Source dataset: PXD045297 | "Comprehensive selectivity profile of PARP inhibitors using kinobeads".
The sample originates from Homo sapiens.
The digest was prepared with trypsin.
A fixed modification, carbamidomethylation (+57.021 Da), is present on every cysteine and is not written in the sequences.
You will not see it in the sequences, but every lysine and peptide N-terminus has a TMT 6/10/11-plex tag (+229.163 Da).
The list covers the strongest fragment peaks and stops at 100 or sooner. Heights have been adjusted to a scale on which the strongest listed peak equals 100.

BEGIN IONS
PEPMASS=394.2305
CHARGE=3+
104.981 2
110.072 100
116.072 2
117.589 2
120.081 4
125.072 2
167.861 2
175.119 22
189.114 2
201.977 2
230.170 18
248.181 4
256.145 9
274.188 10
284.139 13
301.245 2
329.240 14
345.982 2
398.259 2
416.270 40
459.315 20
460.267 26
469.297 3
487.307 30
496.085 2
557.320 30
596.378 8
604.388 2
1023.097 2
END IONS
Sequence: VSAHPWVR
Confidence: near certain
Other candidates: nothing close
Modifications: only the fixed ones; Precursor error: -1.6 ppm; Matched intensity: 90%; Backbone bonds with an ion: 7 of 7; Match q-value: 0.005; Source protein: Aurora kinase B (AURKB, Q96GD4); Position in protein: 321-328; Taxon: Homo sapiens; Precursor neutral mass: 1179.670 Da; Peptide ends: one end was not made by the enzyme; Residues whose order the peaks leave open: none
Peak annotations: 175.119 y1 | 274.188 y2 | 460.267 y3 | 557.320 y4 | 329.240 b1 | 416.270 b2 | 487.307 b3 | 398.259 b2-H2O | 469.297 b3-H2O | 301.245 a1 | 459.315 a3 | 256.145 int(PW-CO) | 284.139 int(PW) | 110.072 imm(H) | 230.170 intact tag